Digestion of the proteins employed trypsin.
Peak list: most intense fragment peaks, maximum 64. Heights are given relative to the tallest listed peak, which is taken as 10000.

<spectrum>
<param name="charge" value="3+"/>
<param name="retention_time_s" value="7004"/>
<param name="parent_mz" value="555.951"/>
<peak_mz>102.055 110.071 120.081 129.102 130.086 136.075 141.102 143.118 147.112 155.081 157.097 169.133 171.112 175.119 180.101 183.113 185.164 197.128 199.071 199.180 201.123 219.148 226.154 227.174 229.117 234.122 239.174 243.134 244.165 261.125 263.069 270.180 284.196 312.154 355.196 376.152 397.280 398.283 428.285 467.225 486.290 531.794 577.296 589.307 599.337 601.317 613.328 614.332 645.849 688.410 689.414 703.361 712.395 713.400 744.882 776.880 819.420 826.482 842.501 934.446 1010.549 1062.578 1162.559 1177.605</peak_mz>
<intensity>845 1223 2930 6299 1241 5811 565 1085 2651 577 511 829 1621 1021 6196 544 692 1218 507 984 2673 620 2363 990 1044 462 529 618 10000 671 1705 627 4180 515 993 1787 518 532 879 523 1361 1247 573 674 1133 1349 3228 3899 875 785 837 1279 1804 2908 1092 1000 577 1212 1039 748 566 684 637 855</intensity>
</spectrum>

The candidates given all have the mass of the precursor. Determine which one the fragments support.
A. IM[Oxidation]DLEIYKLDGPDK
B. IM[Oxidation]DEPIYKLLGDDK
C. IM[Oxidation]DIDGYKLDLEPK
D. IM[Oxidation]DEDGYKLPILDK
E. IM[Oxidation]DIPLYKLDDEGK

C. The b and y ions that match come to 9 for A, 6 for B, 14 for C, 6 for D and 8 for E.

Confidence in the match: very strong, 99%
Assigned peaks: {"244.165": "y2", "129.102": "y1-H2O", "136.075": "immonium Y", "147.112": "y1", "226.154": "y2-H2O", "376.152": "b3", "486.290": "y4", "601.317": "y5", "703.361": "y12 2+", "531.794": "y9 2+", "130.086": "y1-NH3", "197.128": "b2-CH4SO", "744.882": "y13-CH4SO 2+", "842.501": "y7", "776.880": "y13 2+", "355.196": "y3-H2O", "645.849": "y11 2+", "1177.605": "y10", "102.055": "immonium E", "1062.578": "y9", "589.307": "y10 2+", "261.125": "b2", "312.154": "b3-CH4SO"}